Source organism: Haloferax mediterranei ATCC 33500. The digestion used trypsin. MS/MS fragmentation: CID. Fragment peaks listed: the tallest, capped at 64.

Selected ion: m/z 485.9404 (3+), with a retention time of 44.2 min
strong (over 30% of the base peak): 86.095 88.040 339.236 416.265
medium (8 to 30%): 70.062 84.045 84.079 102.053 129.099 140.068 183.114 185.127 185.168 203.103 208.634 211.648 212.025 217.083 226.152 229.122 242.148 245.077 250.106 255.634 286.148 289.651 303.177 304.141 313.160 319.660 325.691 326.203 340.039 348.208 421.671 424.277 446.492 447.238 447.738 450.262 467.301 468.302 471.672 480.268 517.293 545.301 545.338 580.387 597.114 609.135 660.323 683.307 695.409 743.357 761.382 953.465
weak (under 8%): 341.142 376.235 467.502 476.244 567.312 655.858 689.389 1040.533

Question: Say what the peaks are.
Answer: 303.177 = y2 +QR; 416.265 = y3 +L; 208.634 = y3++; 545.301 = y4 +E; 660.323 = y5 +D; 761.382 = y6 +T; 226.152 = b2 +KP; 339.236 = b3 +I; 467.301 = b4 +Q; 580.387 = b5 +I; 695.409 = b6 +D; 348.208 = b6++; 1040.533 = b9 +TDE; 286.148 = y2-NH3; 743.357 = y6-H2O; 450.262 = b4-NH3; 447.238 = b8-H2O++; 447.738 = b8-NH3++; 217.083 = int. DT; 242.148 = int. IQ; 245.077 = int. DE; 567.312 = int. PIQID; 70.062 = imm P; 84.045 = imm E-H2O; 86.095 = imm L/I; 88.040 = imm D; 102.053 = imm E

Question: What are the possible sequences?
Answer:
1) KPIQIDTDELQR, probable, 90%

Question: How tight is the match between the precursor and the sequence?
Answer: With a calculated m/z of 485.9316, the error comes to +18.2 ppm.

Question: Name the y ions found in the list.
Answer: y2, y3, y4, y5 and y6.

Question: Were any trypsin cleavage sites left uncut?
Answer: None were missed.

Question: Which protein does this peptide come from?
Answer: Copper-containing nitrite reductase (aniA, I3RA07), residues 349 to 360.